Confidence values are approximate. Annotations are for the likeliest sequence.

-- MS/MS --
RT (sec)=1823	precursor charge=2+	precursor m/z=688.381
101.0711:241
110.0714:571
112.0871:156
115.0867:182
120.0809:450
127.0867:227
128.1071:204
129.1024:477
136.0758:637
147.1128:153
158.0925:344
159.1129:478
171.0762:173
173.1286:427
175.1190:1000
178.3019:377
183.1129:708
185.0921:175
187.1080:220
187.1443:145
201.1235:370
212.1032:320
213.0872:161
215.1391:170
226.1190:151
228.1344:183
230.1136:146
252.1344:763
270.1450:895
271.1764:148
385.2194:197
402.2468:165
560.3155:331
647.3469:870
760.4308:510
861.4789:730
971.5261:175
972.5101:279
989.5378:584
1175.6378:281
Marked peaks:
m/z 101.0711: immonium Q
m/z 112.0871: immonium R-NH3
m/z 158.0925: y_1-NH3
m/z 159.1129: int(SV-CO)
m/z 173.1286: a_2
m/z 175.1190: y_1
m/z 183.1129: b_2-H2O
m/z 187.1080: int(SV)
m/z 187.1443: int(TL-CO)
m/z 201.1235: b_2
m/z 212.1032: int(QT-H2O)
m/z 215.1391: int(TL)
m/z 228.1344: int(VQ)
m/z 230.1136: int(QT)
m/z 270.1450: b_3-H2O
m/z 271.1764: y_2-NH3
m/z 385.2194: y_4-NH3
m/z 402.2468: y_4
m/z 560.3155: y_6
m/z 647.3469: y_7
m/z 760.4308: y_8
m/z 861.4789: y_9
m/z 971.5261: y_10-H2O
m/z 972.5101: y_10-NH3
m/z 989.5378: y_10
m/z 1175.6378: y_12
ID: VTSVQTLSGTGGLR
Reliability: 99%
Also possible: -
Mods: none
Chemical formula: C57H102N18O21
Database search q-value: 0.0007
Neutral mass: 1374.747 Da

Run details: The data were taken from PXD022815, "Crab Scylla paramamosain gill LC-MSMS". Sample: Scylla paramamosain. enzyme=trypsin. Note that the data were acquired on Orbitrap Fusion Lumos with HCD fragmentation.